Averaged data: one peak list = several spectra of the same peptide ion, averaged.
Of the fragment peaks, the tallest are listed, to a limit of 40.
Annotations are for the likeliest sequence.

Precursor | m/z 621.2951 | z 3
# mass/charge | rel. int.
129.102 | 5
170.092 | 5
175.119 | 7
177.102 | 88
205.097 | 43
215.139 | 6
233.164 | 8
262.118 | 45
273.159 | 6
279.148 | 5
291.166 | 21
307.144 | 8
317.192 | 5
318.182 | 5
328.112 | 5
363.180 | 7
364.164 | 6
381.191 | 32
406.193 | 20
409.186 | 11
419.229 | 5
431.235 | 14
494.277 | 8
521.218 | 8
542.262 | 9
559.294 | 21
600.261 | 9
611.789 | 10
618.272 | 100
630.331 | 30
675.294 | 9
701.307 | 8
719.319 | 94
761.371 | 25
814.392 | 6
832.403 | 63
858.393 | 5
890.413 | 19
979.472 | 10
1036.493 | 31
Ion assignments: 175.119: y1 | 317.192: y3 | 542.262: b7 | 858.393: b11
Interpretation: AAN[Deamidated]AGGVATSGLEMAQN[Deamidated]AAR, probability 0.55

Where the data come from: The sample was taken from Escherichia coli. Note that fragmentation was by HCD.